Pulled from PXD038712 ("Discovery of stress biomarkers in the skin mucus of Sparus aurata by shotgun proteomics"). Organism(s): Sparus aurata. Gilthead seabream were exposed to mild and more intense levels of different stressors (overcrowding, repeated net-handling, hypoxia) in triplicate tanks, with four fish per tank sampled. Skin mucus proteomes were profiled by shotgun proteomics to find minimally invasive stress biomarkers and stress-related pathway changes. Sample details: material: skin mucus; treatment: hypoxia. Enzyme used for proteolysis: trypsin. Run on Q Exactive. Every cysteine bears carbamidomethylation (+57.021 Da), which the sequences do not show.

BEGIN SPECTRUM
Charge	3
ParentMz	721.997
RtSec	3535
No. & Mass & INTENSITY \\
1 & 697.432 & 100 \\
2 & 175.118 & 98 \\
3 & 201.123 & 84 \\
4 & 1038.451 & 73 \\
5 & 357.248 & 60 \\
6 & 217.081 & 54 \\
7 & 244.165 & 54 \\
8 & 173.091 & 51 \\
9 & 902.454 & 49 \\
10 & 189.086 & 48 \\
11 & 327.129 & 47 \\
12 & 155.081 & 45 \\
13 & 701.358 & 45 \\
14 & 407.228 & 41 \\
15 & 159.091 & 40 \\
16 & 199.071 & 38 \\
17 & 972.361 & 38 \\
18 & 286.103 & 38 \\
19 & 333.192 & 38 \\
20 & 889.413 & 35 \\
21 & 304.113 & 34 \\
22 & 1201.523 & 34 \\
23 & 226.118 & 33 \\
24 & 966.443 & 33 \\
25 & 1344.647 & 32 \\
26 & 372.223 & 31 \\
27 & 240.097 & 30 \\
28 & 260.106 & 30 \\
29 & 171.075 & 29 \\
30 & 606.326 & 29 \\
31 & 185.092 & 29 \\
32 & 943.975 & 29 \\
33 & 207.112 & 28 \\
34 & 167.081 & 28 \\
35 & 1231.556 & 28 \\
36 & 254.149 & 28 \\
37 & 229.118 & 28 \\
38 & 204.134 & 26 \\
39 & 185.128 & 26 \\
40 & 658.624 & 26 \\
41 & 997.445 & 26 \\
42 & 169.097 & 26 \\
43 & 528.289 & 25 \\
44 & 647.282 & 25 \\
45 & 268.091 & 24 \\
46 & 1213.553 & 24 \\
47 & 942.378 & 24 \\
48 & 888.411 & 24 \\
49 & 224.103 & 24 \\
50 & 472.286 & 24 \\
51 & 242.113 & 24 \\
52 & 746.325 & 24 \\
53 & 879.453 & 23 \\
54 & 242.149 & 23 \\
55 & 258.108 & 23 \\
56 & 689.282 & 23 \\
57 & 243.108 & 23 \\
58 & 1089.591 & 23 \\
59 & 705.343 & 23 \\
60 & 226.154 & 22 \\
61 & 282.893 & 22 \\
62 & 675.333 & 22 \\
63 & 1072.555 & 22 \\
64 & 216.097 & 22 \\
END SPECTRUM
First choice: ATSESSEQLEDEHTSSLWK, 0.90
Formula: C90H138N24O38
Calculated mass: 2162.9604 Da
Bonds covered: 5 of 18
Protein match: Glucosidase alpha, neutral C (GANC, A0A671XBX8)
Residues: 168-186
Taxon: Sparus aurata
Measured neutral mass: 2162.969 Da
Explained peaks:
y18-17(2+): 1038.45
b2: 173.09
b2-18: 155.08
W immonium: 159.09
y2: 333.19
y11: 1344.65
y10: 1231.56
y10-18: 1213.55
y15(2+): 888.41
b3-18: 242.11